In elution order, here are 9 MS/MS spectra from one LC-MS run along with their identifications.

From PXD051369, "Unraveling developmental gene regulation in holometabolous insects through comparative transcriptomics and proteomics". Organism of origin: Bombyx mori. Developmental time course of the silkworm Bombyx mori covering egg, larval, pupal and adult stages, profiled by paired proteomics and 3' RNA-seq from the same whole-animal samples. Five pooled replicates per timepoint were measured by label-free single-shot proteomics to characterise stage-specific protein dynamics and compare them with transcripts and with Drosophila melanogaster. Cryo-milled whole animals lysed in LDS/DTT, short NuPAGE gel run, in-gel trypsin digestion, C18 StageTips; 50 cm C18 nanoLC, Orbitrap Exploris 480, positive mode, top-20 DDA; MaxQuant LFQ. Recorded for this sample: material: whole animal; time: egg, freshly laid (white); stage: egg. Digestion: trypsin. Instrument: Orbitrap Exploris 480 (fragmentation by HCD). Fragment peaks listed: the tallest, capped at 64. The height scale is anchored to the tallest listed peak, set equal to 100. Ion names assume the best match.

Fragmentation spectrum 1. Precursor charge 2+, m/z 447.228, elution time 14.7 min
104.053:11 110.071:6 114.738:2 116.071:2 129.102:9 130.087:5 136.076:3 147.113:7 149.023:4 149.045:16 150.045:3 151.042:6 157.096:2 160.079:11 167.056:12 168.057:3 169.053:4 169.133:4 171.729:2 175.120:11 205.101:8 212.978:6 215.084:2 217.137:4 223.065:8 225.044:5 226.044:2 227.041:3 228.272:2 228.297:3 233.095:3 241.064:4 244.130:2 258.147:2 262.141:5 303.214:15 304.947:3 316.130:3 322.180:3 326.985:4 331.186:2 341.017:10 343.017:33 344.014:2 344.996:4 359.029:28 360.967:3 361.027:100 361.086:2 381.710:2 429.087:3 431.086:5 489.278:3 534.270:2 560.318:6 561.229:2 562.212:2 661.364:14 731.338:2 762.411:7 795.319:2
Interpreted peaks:
imm. M: 104.053
y_1: 175.120
a_2: 205.101
b_2-H2O: 215.084
b_2: 233.095
int TAA: 244.130
y_2: 303.214
b_3-H2O: 316.130
y_6-H2O++: 322.180
y_6++: 331.186
y_7++: 381.710
y_4: 489.278
y_5: 560.318
y_6: 661.364
y_7: 762.411
Peptide matches:
#1 MTTAADKR	very strong, 99%
Backbone bonds with an ion: 6 of 7
Protein match: Stathmin (692907, A0A8R2C7C4)
Neutral mass: 892.441 Da

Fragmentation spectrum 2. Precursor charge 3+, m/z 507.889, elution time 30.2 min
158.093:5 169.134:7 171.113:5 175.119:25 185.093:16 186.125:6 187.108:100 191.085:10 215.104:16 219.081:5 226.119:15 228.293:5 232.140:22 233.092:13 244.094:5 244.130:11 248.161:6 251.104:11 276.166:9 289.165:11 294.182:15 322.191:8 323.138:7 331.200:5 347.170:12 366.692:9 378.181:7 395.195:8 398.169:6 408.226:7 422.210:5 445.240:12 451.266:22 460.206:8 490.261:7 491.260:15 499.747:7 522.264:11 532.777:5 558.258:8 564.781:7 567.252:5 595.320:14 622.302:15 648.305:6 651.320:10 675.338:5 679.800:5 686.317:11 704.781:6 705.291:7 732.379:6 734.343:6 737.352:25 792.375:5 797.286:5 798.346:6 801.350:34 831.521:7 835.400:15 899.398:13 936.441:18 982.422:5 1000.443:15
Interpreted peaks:
a_2: 251.104
y_2: 294.182
y_3: 408.226
y_4: 522.264
y_9-CH4SO++: 532.777
y_9++: 564.781
y_5: 651.320
y_11++: 679.800
y_6-CH4SO: 734.343
y_6: 798.346
y_7-CH4SO: 835.400
y_7: 899.398
y_8-CH4SO: 936.441
y_8-H2O: 982.422
y_8: 1000.443
Peptide matches:
#1 YDDKTTM[Oxidation]ENNFK	strong, 90%
Backbone bonds with an ion: 9 of 11
Neutral mass: 1520.645 Da
Further peaks fit a co-eluting peptide: DVDGAYM[Oxidation]TK (2+), giving b_2 215.104, y_2 248.161, y_3 395.195, y_4 558.258, y_6 686.317, y_7 801.350

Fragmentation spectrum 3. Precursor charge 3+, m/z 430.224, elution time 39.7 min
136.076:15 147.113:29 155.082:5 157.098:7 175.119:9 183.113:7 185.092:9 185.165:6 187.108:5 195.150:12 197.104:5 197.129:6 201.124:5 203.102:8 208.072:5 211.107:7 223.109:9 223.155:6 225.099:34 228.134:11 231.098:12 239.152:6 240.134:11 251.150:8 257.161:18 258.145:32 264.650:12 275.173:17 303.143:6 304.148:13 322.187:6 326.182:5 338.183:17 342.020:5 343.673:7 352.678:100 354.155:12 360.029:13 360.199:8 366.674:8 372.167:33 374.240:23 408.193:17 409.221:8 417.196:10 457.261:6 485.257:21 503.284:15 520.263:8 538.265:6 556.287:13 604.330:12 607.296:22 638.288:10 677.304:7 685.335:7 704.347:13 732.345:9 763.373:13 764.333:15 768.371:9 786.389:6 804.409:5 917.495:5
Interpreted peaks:
y_1: 147.113
y_2-H2O: 257.161
y_2-NH3: 258.145
y_2: 275.173
int HLA: 322.187
int SHL: 338.183
b_3-H2O: 354.155
b_3: 372.167
y_3: 374.240
int SHLA: 409.221
b_4: 485.257
y_4: 503.284
b_5: 556.287
y_5: 604.330
b_6: 685.335
b_7-H2O: 768.371
y_7: 804.409
y_8: 917.495
Peptide matches:
#1 FSHLAETEVQK	very strong, 99%
Backbone bonds with an ion: 8 of 10
Protein match: 97 kDa heat shock protein (101745384, A0A8R2C6R9)
Neutral mass: 1287.650 Da

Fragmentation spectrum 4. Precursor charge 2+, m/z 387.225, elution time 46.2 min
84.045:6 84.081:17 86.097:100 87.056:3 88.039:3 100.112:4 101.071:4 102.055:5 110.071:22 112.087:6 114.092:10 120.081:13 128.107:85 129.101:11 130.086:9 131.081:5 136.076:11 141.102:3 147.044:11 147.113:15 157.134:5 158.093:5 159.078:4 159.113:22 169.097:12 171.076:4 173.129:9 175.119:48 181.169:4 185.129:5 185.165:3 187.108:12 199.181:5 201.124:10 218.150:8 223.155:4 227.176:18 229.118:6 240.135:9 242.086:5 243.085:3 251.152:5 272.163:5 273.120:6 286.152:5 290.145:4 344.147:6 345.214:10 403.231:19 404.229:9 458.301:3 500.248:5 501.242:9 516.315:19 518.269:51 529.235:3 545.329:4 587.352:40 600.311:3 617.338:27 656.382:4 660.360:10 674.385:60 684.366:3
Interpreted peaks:
imm. K-NH3: 84.081
imm. L/I: 86.097
imm. D: 88.039
y_1-H2O: 129.101
y_1-NH3: 130.086
y_1: 147.113
a_2: 201.124
y_2: 218.150
b_2: 229.118
b_3: 344.147
y_5: 545.329
y_6: 660.360
Peptide matches:
#1 LDDLVAK	strong, 85%
#2 IDDIVAK	very weak, 10%
Mass alone cannot separate the I and L versions.
Backbone bonds with an ion: 5 of 6
Neutral mass: 772.435 Da

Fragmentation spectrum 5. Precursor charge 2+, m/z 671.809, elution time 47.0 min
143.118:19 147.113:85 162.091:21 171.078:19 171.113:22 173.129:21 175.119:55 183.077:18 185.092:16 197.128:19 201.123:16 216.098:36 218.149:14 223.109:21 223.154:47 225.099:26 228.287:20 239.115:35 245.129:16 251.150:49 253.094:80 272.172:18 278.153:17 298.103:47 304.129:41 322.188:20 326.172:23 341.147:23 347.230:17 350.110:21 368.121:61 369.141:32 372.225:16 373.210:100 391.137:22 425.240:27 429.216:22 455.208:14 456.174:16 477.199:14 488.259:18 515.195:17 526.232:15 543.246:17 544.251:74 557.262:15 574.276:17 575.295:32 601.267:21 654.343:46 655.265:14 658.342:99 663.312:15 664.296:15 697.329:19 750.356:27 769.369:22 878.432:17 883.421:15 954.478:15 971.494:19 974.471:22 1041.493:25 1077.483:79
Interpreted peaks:
y_1: 147.113
b_2: 183.077
b_3: 298.103
a_4: 341.147
b_4: 369.141
b_5: 456.174
y_6: 658.342
y_7-NH3: 769.369
y_9: 974.471
Peptide matches:
#1 [Gln->pyro-Glu]-QADASTQPDGLEK	very strong, 98%
Backbone bonds with an ion: 6 of 12
Protein match: Uncharacterized protein (101744109, A0A8R1WIC9)
Neutral mass: 1341.603 Da

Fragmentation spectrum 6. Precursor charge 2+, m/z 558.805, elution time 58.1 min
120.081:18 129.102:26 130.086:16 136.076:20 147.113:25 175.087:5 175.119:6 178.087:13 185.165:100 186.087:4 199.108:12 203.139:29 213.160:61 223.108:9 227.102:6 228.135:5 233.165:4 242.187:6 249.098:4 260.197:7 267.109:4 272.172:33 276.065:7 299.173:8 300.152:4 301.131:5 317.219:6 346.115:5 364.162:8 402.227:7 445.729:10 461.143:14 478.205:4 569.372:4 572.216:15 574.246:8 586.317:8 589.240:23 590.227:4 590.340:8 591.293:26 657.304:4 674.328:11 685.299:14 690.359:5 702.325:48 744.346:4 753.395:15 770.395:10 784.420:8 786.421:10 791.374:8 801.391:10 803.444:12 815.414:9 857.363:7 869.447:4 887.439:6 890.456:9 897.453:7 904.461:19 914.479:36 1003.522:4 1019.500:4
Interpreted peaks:
a_2: 185.165
y_2: 203.139
b_2: 213.160
int GQI: 299.173
int DC[Carbamidomethyl]GQ: 461.143
b_5: 569.372
b_7: 786.421
y_7: 791.374
y_8-NH3: 887.439
b_8-NH3: 897.453
y_8: 904.461
b_8: 914.479
y_9: 1003.522
Peptide matches:
#1 IVIKDC[Carbamidomethyl]GQIA	very strong, 99%
Backbone bonds with an ion: 6 of 9
Neutral mass: 1115.595 Da

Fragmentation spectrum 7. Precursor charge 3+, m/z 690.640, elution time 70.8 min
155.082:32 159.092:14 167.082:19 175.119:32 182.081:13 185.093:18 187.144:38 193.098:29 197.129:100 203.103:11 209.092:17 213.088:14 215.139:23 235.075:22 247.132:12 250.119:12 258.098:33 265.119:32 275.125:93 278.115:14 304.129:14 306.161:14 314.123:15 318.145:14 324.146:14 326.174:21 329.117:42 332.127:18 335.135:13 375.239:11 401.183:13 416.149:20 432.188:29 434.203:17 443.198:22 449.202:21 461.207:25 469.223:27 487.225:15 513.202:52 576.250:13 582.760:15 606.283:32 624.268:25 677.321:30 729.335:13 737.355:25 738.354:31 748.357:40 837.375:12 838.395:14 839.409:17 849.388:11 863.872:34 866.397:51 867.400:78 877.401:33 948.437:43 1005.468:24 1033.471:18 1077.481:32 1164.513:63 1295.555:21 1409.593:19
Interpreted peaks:
y_1: 175.119
a_2: 187.144
b_2-H2O: 197.129
b_2: 215.139
y_2: 306.161
int PGY: 318.145
b_3-H2O: 326.174
int GYN: 335.135
int PGYN: 432.188
y_3: 469.223
y_15+++: 576.250
y_10++: 582.760
y_4: 606.283
y_5: 677.321
y_6: 748.357
y_15++: 863.872
y_7: 877.401
y_8: 948.437
y_9: 1077.481
y_10: 1164.513
y_11: 1295.555
y_12: 1409.593
Peptide matches:
#1 ITEPGYNMSEAEAAHYMR	very strong, 99%
Backbone bonds with an ion: 14 of 17
Neutral mass: 2068.898 Da

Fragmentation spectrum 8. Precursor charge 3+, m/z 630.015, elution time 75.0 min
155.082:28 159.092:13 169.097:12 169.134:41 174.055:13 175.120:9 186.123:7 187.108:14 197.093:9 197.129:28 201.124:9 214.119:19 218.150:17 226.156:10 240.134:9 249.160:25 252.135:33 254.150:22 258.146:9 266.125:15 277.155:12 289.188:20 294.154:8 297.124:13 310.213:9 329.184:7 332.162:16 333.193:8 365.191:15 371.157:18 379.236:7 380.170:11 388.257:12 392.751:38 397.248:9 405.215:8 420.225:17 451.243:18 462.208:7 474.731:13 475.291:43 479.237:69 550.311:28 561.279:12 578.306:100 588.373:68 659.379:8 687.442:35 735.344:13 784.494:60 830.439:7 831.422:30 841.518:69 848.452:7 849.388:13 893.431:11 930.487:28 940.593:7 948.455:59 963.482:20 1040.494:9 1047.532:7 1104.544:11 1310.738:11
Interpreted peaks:
int PG: 155.082
int SV-H2O: 169.097
int VP-CO: 169.134
a_2: 186.123
int SV: 187.108
b_2-NH3: 197.093
int VP: 197.129
y_2-NH3: 201.124
b_2: 214.119
y_2: 218.150
int SVA-H2O: 240.134
int VPG: 254.150
int SVA: 258.146
int AGH: 266.125
y_3: 289.188
int PVI: 310.213
int SVAA: 329.184
int PGTD: 371.157
int NAGH: 380.170
y_4: 388.257
y_8++: 392.751
int PVIS: 397.248
a_5: 451.243
b_5-NH3: 462.208
b_10++: 474.731
y_5: 475.291
b_5: 479.237
a_6: 550.311
b_6-NH3: 561.279
b_6: 578.306
y_6: 588.373
y_7: 687.442
y_8: 784.494
y_9: 841.518
y_10: 940.593
b_10: 948.455
b_11: 1047.532
b_12: 1104.544
y_14: 1310.738
Peptide matches:
#1 VNAGHVPGTDVGPVISVAAK	very strong, 99%
Backbone bonds with an ion: 12 of 19
Neutral mass: 1887.023 Da

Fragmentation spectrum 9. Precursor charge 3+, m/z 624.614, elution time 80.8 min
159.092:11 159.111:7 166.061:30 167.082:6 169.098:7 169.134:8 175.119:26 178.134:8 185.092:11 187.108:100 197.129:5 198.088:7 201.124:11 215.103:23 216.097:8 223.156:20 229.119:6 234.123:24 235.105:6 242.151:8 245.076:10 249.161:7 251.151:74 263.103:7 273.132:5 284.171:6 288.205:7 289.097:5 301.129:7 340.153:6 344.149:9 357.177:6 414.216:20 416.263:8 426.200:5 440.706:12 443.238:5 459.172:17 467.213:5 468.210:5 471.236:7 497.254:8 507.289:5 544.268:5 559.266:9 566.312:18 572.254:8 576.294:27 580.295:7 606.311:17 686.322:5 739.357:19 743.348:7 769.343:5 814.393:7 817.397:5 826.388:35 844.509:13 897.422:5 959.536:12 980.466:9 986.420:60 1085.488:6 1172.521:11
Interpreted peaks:
y_1: 175.119
a_2: 187.108
int QS-H2O: 198.088
int VE-CO: 201.124
b_2: 215.103
int QS: 216.097
int VE: 229.119
int LQ: 242.151
int ED: 245.076
y_2: 288.205
int C[Carbamidomethyl]Q: 289.097
b_3: 344.149
int DLQ: 357.177
y_3: 416.263
b_4: 459.172
y_4-NH3: 559.266
b_5: 572.254
y_4: 576.294
y_5: 739.357
b_7-H2O: 769.343
y_6: 826.388
y_7: 986.420
y_8: 1085.488
y_9: 1172.521
Peptide matches:
#1 DVEDLQSVC[Carbamidomethyl]SYC[Carbamidomethyl]QLR	very strong, 99%
Backbone bonds with an ion: 13 of 14
Neutral mass: 1870.820 Da